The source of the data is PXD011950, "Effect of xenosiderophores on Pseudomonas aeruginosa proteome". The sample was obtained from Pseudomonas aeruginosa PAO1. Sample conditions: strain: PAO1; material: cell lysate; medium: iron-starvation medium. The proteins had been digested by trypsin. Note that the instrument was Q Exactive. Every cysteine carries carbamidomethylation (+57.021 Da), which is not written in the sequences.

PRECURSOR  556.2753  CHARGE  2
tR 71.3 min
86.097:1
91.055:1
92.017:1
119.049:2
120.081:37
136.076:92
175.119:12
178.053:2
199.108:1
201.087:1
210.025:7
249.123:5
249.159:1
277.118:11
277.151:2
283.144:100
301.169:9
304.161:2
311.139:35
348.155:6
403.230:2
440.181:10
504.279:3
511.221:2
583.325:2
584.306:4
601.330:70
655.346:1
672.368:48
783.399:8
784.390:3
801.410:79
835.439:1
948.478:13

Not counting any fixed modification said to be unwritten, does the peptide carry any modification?
No.

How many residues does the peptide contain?
Residues: 9.

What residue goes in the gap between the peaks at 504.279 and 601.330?
The interval measures 97.051 and matches proline (P), residue mass 97.053.

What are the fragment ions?
- y1 +R, 175.119
- y2 +E, 304.161
- y3 +V, 403.230
- y4 +T, 504.279
- y5 +P, 601.330
- y5²⁺, 301.169
- y6 +A, 672.368
- y7 +E, 801.410
- y8 +F, 948.478
- b2 +YF, 311.139
- b3 +E, 440.181
- b4 +A, 511.221
- y5-H2O, 583.325
- y5-NH3, 584.306
- y6-NH3, 655.346
- y7-H2O, 783.399
- y7-NH3, 784.390
- a2, 283.144
- int. PT, 199.108
- int. EA, 201.087
- int. FE-CO, 249.123
- int. FE, 277.118
- int. FEA, 348.155
- immonium F, 120.081
- immonium Y, 136.076

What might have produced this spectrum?
YFEAPTVER
Conf.: very high, 99%